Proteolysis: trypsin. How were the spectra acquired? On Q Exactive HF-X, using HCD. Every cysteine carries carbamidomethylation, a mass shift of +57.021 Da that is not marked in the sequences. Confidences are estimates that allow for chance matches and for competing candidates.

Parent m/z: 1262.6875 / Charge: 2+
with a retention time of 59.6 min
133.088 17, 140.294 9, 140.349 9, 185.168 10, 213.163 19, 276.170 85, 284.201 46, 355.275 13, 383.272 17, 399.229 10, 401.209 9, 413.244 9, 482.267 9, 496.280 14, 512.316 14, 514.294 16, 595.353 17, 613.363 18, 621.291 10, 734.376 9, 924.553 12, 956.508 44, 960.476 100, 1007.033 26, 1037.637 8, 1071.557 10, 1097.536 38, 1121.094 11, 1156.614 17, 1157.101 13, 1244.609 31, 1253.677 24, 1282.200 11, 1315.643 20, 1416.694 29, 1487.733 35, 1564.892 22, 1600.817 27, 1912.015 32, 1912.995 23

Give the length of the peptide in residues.
Length: 23 residues.

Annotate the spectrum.
m/z 185.168: a2
m/z 213.163: b2
m/z 276.170: y2
m/z 284.201: b3
m/z 355.275: a4
m/z 383.272: b4
m/z 399.229: VAVE internal
m/z 401.209: AVET internal
m/z 413.244: TPTL internal
m/z 512.316: b5
m/z 595.353: b6-18
m/z 613.363: b6
m/z 621.291: y5
m/z 734.376: y6
m/z 924.553: b9
m/z 956.508: y17^2+
m/z 960.476: y8
m/z 1007.033: y18^2+
m/z 1037.637: b10
m/z 1071.557: y19^2+
m/z 1097.536: y9
m/z 1121.094: y20^2+
m/z 1156.614: y21^2+
m/z 1244.609: y10
m/z 1253.677: parent-18^2+
m/z 1315.643: y11
m/z 1416.694: y12
m/z 1487.733: y13
m/z 1564.892: b15
m/z 1600.817: y14
m/z 1912.015: y17

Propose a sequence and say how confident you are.
IVAVETPTLLATAFHPELTEDTR - high

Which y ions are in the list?
y2, y5, y6, y8, y9, y10, y11, y12, y13, y14, y17, y18, y19, y20 and y21.